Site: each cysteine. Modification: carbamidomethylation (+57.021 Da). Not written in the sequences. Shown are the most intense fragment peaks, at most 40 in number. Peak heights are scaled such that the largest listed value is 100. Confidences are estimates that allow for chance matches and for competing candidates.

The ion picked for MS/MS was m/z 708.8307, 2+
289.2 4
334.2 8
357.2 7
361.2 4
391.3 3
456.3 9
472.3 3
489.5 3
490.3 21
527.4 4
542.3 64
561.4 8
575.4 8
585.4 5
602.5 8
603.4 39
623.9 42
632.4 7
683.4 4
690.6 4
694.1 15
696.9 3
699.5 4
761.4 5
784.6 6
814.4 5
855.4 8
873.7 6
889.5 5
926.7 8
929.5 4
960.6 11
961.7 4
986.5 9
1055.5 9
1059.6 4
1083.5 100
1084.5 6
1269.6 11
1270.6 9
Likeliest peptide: LGYPGDMYELMK
Conf.: 99%
Modified residues: none
Chemical formula: C64H97N13O19S2
Precursor mass error: +0.2 ppm
Bonds covered: 8 of 11
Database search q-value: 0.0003
Protein: Catabolic NAD-specific glutamate dehydrogenase RocG (rocG, P39633)
Location: 32-43
Protein's organism: Bacillus subtilis
Order not fixed by the main ion series: L1-G2, Y8-E9, L10-M11
Assigned peaks:
334.2: b3
391.3: y3
456.3: y7-H2O++
542.3: y9++
575.4: a6
585.4: b6-H2O
603.4: b6
623.9: y10++
683.4: y5
814.4: y6
929.5: y7
986.5: y8
1083.5: y9
1084.5: y9 isotope
1270.6: b11

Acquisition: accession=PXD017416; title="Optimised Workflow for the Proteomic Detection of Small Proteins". Sample: Bacillus subtilis subsp. subtilis str. 168. Recorded for this sample: strain: 168 trp+; material: cells; extract: Lys-C digest; method: LTQ Orbitrap Elite, CID. Precursors were fragmented using CID. Fragments were measured at unit resolution, so match them within 0.5 m/z.